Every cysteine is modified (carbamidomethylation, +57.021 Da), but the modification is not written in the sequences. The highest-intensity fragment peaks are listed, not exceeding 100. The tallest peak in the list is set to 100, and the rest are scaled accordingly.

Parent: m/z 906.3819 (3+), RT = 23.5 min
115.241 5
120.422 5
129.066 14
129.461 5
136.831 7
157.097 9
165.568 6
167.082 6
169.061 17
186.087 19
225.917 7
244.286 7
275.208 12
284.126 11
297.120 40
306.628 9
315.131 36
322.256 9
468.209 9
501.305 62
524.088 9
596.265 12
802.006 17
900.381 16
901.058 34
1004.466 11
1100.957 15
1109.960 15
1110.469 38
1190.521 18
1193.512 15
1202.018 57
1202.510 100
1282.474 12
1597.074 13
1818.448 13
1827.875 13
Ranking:
1. EGQPSPADEKGNDSDGEGESDDPEKK (confidence 90%)
Modified residues: none | Chemical formula: C107H165N31O52 | Calculated monoisotopic mass: 2716.1220 Da | Precursor mass error: +0.7 ppm | Share of listed intensity explained: 71% | Backbone bonds with an ion: 7 of 25 | From protein: Vacuolar protein sorting-associated protein 4B (VPS4B, O75351) | Location: 89-114 | Neutral mass: 2716.124 Da
Peak assignments: 169.06 -> b2-18, 186.09 -> internal-GQ, 275.21 -> y2, 284.13 -> internal-PAD, 297.12 -> b3-18, 315.13 -> b3, 468.21 -> internal-PSPAD, 501.31 -> y4, 596.27 -> b6, 900.38 -> precursor-18^3+, 1004.47 -> y9, 1100.96 -> y21-18^2+, 1109.96 -> y21^2+, 1110.47 -> y21^2+ 13C, 1190.52 -> y11, 1193.51 -> b12-17, 1202.02 -> y23^2+, 1202.51 -> y23^2+ 13C

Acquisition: Biological source: Homo sapiens. Digestion of the proteins employed trypsin. The spectra were recorded with HCD fragmentation.